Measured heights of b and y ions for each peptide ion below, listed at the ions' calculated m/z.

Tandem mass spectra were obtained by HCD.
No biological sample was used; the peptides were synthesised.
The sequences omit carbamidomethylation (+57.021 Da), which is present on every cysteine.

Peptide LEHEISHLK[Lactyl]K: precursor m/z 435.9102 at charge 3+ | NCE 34
• 147.113 26% <y1>
• 243.134 19% <b2>
• 299.190 17% <y4^2>
• 342.706 8% <y5^2>
• 347.229 100% <y2>
• 380.193 38% <b3>
• 460.313 61% <y3>
• 509.235 16% <b4>
• 532.298 44% <y8^2>
• 580.309 9% <b9^2>
• 597.372 19% <y4>
• 684.404 44% <y5>
• 797.488 28% <y6>
• 926.531 28% <y7>

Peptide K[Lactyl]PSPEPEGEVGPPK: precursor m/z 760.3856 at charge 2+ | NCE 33
• 147.113 96% <y1>
• 244.166 15% <y2>
• 298.176 46% <b2>
• 341.218 42% <y3>
• 385.208 88% <b3>
• 398.240 42% <y4>
• 455.237 10% <y9^2>
• 497.308 14% <y5>
• 512.235 10% <b9^2>
• 561.769 13% <b10^2>
• 568.285 23% <y11^2>
• 611.304 14% <b5>
• 660.328 12% <y13^2>
• 683.372 12% <y7>
• 909.468 100% <y9>
• 1023.463 11% <b9>
• 1122.531 10% <b10>
• 1135.563 74% <y11>
• 1179.553 13% <b11>
• 1222.595 47% <y12>
• 1319.648 11% <y13>

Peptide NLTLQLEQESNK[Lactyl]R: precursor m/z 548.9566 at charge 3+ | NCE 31
• 175.119 100% <y1>
• 228.134 61% <b2>
• 288.659 5% <y4^2>
• 329.182 20% <b3>
• 353.180 9% <y5^2>
• 375.235 10% <y2>
• 442.266 10% <b4>
• 489.278 24% <y3>
• 570.325 23% <b5>
• 576.310 89% <y4>
• 683.409 7% <b6>
• 705.353 73% <y5>
• 709.368 4% <y11^2>
• 812.451 16% <b7>
• 833.411 56% <y6>
• 962.454 26% <y7>
• 1075.538 13% <y8>
• 1203.596 5% <y9>